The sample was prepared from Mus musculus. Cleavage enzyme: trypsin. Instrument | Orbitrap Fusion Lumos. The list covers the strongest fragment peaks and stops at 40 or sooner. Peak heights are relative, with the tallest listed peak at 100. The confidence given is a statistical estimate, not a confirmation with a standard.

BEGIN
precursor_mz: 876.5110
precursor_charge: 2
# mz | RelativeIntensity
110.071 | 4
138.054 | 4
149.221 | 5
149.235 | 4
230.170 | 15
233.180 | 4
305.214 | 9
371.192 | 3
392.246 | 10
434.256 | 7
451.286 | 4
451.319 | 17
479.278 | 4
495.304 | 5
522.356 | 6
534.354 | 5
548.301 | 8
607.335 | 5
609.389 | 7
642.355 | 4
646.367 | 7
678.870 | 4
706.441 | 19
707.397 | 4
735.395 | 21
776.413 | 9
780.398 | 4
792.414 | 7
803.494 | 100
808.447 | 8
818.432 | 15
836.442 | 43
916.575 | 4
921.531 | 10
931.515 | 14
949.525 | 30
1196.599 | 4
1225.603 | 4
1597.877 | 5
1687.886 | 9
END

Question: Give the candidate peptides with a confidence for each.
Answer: {"(+304.21)-SSQQTIPPSAK(+304.21)": 0.99}

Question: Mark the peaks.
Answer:
y_1 451.319
y_2 522.356
y_3 609.389
y_4 706.441
y_5 803.494
y_6 916.575
b_1 392.246
b_2 479.278
b_3 607.335
b_4 735.395
b_5 836.442
b_6 949.525
b_5-H2O 818.432
b_6-H2O 931.515
a_2 451.286
a_4 707.397
a_5 808.447
a_6 921.531
intact tag 305.214

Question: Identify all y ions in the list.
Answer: y1, y2, y3, y4, y5 and y6.

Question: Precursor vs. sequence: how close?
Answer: The mass error is 0.0 ppm, as the calculated m/z is 876.5110.

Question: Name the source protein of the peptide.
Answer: Isocitrate dehydrogenase [NAD] subunit gamma 1, mitochondrial (Idh3g, P70404), residues 40 to 50.